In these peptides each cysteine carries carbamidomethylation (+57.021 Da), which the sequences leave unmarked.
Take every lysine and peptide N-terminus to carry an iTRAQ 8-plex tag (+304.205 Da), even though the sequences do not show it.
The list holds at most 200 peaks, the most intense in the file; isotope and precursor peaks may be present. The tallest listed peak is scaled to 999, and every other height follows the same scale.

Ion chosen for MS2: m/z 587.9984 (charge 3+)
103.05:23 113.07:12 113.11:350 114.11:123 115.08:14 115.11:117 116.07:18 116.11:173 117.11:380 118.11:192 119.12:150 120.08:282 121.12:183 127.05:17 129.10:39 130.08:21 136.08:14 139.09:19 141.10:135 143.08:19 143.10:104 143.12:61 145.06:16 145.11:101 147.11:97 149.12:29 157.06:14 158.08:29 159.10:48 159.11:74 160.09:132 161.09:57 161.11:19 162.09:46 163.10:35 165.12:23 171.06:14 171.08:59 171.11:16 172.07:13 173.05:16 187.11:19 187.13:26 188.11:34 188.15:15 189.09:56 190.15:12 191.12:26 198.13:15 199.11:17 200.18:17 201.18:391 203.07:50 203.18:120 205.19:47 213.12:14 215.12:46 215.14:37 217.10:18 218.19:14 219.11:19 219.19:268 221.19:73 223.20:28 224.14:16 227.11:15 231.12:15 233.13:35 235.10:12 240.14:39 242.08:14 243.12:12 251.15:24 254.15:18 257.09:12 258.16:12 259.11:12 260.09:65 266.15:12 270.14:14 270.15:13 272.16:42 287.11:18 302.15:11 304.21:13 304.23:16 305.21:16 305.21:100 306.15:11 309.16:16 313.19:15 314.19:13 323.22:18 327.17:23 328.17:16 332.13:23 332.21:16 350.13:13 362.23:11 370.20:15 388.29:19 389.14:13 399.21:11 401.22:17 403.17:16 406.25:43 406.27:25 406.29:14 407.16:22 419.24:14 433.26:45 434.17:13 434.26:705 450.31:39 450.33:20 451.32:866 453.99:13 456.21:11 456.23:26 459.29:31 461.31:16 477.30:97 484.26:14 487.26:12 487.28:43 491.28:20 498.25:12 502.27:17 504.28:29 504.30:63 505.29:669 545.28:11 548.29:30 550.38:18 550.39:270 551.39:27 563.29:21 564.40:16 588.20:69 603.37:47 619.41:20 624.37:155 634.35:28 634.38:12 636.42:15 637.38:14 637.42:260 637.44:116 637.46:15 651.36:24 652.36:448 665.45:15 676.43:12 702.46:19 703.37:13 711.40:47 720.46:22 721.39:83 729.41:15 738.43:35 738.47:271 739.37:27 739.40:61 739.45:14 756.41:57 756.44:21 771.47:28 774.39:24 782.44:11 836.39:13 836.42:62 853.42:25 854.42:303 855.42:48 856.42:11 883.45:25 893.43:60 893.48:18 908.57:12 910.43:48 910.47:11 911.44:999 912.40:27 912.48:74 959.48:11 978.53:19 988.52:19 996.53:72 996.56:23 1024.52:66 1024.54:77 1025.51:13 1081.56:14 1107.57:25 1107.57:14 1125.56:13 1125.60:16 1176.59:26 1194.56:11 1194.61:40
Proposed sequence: EAFSDGITSVK, very high, 99%
Chemical formula: C64[13C]14H128N18[15N]2O25
Theoretical neutral mass: 1760.9770 Da
Precursor error: -2.1 ppm
Bonds covered: 10 of 10
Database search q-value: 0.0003
Protein: Asparagine synthetase [glutamine-hydrolyzing] (Asns, Q61024)
Protein positions: 468-478
Precursor neutral mass: 1760.973 Da
Order taken from the database: none
Peak assignments: 911.44 b6, 451.32 y1, 434.26 b1, 505.29 b2, 652.36 b3, 117.11 reporter ion, 113.11 reporter ion, 854.42 b5, 738.47 y4, 550.39 y2, 637.42 y3, 118.11 reporter ion, 121.12 reporter ion, 116.11 reporter ion, 624.37 a3, 119.12 reporter ion, 114.11 reporter ion, 115.11 reporter ion, 305.21 tag ion, 477.30 a2, 721.39 b4-H2O, 159.11 SV-CO internal, 996.53 a7, 1024.52 b7, 260.09 SDG internal, 836.42 b5-H2O, 143.12 GI-CO internal, 739.40 b4, 893.43 b6-H2O, 171.08 TS-H2O internal, 189.09 TS internal, 203.07 SD internal, 711.40 a4, 487.28 b2-H2O, 272.16 GIT internal, 1194.61 b9-H2O, 634.35 b3-H2O, 551.39 y2 iso1, 191.12 AF-CO internal, 883.45 a6, 1107.57 b8-H2O, 407.16 FSDG internal, 720.46 y4-H2O, 619.41 y3-H2O, 219.11 AF internal, 187.11 SV internal, 254.15 GIT-H2O internal, 171.11 GI internal, 1125.56 b8, 908.57 y6, 306.15 AFS internal

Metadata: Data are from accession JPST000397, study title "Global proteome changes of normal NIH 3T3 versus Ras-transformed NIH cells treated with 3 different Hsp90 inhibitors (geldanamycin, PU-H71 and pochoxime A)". Species: Mus musculus. Sample details: material: cultured fibroblast cells; time: 24 h treatment; medium: DMEM with 10% fetal bovine serum; mixed in run: normal NIH-3T3 and Ras-transformed NIH-3T3 cells treated with vehicle (DMSO), geldanamycin, PU-H71 or pochoxime A. The digesting enzyme was trypsin. Spectrometer: TripleTOF 5600.